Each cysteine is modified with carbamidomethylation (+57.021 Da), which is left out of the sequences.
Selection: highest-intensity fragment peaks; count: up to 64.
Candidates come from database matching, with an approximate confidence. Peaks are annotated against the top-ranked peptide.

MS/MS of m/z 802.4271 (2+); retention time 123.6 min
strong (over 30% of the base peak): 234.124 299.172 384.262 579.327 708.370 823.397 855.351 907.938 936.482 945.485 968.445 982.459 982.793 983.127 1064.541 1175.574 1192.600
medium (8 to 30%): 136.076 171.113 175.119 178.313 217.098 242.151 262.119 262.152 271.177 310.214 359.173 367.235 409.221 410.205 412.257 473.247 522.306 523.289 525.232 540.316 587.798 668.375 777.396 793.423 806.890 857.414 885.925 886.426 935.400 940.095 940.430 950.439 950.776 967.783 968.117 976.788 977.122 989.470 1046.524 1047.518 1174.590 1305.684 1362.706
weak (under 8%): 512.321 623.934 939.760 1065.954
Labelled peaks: int GL 171.113, y1 175.119, b3 242.151, y2 262.152, a4 271.177, b4 299.172, a5 384.262, y3 409.221, b5 412.257, a6 512.321, y4 522.306, b6-17 523.289, b6 540.316, y5 579.327, y10-18^2 587.798, b7 668.375, y6 708.370, p-18^2 793.423, y7 823.397, y8 936.482, y9-18 1046.524, y9-17 1047.518, y9 1064.541, y10-18 1174.590, y10-17 1175.574, y10 1192.600, y11 1305.684, y12 1362.706
Putative peptide: AGLGLQQLDEGLFSR
Conf.: confident
Chemical formula: C70H114N20O23 | Bond coverage: 12 of 14 | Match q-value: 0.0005 | Protein match: Vasorin (VASN, Q6EMK4) | Location: 200-214 | Species: Homo sapiens

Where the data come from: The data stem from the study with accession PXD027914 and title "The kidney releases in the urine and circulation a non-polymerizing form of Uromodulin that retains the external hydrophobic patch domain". Source organism: Homo sapiens. Immunoprecipitation with anti-THP+EHP antibody; urea denaturation, TCEP reduction, chloroacetamide alkylation, PNGase F deglycosylation, trypsin/LysC or chymotrypsin digestion, C18 cleanup; Orbitrap Fusion Lumos (CID or EThcD) or Exploris 480 with FAIMS. Recorded for this sample: method: Orbitrap Fusion Lumos, trypsin digest, EThcD. Proteolytic enzyme: trypsin. Fragmentation type: HCD.